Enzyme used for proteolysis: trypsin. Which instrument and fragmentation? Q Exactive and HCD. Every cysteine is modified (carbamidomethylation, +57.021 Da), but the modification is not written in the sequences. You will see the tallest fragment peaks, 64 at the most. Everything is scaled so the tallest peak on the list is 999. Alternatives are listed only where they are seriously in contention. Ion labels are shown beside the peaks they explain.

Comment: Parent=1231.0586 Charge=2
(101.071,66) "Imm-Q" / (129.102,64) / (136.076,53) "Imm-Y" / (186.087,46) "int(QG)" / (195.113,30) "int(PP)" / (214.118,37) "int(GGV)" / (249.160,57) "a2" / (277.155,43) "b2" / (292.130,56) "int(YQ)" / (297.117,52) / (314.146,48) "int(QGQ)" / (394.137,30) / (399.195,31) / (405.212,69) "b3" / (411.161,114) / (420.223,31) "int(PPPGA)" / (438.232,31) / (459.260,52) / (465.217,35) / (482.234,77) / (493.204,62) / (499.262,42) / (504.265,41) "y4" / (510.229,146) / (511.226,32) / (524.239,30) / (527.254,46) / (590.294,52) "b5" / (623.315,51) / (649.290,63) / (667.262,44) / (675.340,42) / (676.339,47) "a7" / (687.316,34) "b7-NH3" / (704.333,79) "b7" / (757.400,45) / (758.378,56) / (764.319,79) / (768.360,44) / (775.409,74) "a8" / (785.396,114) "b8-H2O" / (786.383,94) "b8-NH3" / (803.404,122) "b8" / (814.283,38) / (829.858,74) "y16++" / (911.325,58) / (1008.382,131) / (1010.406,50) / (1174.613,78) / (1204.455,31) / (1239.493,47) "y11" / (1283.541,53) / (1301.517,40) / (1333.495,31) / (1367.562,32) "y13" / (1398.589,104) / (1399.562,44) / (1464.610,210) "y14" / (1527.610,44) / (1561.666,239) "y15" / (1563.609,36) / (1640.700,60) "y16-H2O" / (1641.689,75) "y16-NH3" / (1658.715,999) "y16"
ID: LYQGQGGVPPPGAGGDDEDFKDEL, highly likely, 90%
Modified residues: none
Chemical formula: C107H157N27O40
Calculated mass: 2460.1081 Da
Precursor error: -2.2 ppm
Explained intensity: 59%
Bonds covered: 10 of 23
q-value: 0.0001